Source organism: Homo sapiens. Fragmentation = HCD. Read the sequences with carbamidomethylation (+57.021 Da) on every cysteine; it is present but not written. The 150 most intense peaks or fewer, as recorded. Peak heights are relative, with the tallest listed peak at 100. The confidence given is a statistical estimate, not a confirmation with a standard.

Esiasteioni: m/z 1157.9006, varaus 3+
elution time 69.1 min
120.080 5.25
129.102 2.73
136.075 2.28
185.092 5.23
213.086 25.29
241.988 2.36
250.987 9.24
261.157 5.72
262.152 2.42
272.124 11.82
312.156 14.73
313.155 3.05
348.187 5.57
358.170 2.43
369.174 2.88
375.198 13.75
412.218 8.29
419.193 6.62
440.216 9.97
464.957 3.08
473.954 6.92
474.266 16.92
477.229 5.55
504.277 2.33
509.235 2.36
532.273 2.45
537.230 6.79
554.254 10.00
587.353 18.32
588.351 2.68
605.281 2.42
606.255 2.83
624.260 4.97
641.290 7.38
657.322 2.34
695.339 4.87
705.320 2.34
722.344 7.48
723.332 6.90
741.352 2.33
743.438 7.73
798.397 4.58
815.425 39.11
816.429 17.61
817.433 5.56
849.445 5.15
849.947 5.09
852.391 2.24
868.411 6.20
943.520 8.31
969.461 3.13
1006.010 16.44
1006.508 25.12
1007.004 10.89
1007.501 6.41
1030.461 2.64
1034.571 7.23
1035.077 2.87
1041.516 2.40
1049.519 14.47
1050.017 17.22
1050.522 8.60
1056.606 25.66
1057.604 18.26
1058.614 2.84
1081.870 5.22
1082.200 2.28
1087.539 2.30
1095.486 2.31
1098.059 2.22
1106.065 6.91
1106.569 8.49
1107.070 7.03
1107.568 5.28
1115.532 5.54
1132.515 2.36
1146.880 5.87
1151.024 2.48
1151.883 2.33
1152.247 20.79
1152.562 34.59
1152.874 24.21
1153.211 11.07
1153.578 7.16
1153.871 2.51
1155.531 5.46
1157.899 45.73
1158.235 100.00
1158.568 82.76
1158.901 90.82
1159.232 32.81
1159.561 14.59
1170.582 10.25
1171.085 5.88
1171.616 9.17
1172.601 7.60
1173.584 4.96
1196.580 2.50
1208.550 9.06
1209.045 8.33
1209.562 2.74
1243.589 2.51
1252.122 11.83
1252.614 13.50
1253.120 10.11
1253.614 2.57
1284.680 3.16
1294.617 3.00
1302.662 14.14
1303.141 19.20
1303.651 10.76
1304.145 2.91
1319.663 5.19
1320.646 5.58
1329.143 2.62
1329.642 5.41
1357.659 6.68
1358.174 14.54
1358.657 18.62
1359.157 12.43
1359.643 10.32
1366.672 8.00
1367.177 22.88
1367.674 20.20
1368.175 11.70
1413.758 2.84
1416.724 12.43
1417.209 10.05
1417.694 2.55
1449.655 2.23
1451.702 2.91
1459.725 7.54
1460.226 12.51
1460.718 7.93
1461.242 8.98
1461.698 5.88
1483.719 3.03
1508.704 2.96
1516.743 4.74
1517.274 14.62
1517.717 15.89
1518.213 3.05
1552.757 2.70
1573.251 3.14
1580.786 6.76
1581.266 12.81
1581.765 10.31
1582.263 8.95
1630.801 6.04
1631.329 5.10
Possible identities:
- PDVGANSVQTYELSPSEHFELDLKPLQENSK - near certain, 99%
PTMs: none; Calculated monoisotopic mass: 3470.6842 Da; Bonds covered: 22 of 30; Source protein: Protocadherin alpha-C2 (PCDHAC2, Q9Y5I4); Protein positions: 175-205; Protein's organism: Homo sapiens; Precursor neutral mass: 3470.680 Da; Order taken from the database: P1-D2, P15-E17, H18-F19, E20-L21, P25-L26, N29-K31
Fragment assignments:
120.08  immonium F
129.10  y1-H2O
136.08  immonium Y
185.09  a2
213.09  b2
272.12  internal DVG
312.16  b3
348.19  y3
369.17  b4
412.22  a5
440.22  b5
477.23  y4
537.23  b6-NH3
554.25  b6
605.28  y5
624.26  b7-NH3
641.29  b7
722.34  b8-H2O
723.33  b8-NH3
798.40  y7-NH3
815.43  y7
816.43  y7 13C
817.43  y7 13C2
849.45  y14++
849.95  y14++ 13C
868.41  b9
943.52  y8
969.46  b10
1006.01  y17++
1006.51  y17++ 13C
1007.00  y17++ 13C2
1007.50  y17++ 13C3
1049.52  y18++
1050.02  y18++ 13C
1050.52  y18++ 13C2
1056.61  y9
1057.60  y9 13C
1058.61  y9 13C2
1106.07  y19++
1106.57  y19++ 13C
1107.07  y19++ 13C2
1107.57  y19++ 13C3
1132.52  b11
1151.02  b21++
1151.88  p-H2O+++
1157.90  p+++
1158.24  p+++ 13C
1158.57  p+++ 13C2
1158.90  p+++ 13C3
1170.58  y20++
1171.09  y20++ 13C
1171.62  y10
1208.55  b22++
1209.05  b22++ 13C
1243.59  y21-NH3++
1252.12  y21++
1252.61  y21++ 13C
1253.12  y21++ 13C2
1253.61  y21++ 13C3
1302.66  y22++
1329.14  b24++
1329.64  b24++ 13C
1357.66  y23-H2O++
1358.17  y23-NH3++
1366.67  y23++
1367.18  y23++ 13C
1367.67  y23++ 13C2
1368.18  y23++ 13C3
1413.76  y12
1459.73  y25++
1460.23  y25++ 13C
1460.72  y25++ 13C2
1461.70  b14
1516.74  y26++
1580.79  y28++